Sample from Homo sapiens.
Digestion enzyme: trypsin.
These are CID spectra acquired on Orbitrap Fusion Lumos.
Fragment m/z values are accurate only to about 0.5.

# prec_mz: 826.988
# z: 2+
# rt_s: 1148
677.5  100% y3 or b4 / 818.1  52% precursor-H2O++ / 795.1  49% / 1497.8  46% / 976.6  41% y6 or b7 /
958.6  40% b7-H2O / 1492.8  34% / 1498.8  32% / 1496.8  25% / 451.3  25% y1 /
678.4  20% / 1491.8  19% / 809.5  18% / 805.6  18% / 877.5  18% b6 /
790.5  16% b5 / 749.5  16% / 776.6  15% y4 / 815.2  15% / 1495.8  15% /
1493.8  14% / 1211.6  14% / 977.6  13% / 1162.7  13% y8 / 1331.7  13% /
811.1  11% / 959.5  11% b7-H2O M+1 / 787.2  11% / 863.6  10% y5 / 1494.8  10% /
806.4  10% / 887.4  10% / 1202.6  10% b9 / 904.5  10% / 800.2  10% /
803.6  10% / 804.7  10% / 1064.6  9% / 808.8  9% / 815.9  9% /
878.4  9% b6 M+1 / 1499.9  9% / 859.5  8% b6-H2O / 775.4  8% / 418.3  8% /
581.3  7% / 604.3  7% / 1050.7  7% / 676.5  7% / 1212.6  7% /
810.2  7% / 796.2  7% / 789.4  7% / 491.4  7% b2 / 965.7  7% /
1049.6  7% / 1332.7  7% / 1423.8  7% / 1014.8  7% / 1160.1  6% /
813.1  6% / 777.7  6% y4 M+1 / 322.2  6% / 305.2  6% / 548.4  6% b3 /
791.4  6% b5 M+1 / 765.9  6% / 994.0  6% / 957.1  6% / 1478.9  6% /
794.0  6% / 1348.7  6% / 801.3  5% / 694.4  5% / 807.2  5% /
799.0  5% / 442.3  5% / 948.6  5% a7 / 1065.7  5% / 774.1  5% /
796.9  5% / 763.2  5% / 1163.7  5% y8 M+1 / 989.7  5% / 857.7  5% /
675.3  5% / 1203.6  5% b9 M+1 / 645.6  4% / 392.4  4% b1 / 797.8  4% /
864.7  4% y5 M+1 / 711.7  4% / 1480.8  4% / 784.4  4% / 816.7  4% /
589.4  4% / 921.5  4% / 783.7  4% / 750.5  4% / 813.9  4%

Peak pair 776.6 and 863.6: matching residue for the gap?
A gap of 87.0 fits serine (S), residue mass 87.0.

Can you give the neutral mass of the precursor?
Mass (neutral) 1651.961 Da, computed as (m/z − 1.00728) × 2.

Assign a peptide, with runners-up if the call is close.
(tmtpro)-SVGELSVPEK(tmtpro), 99%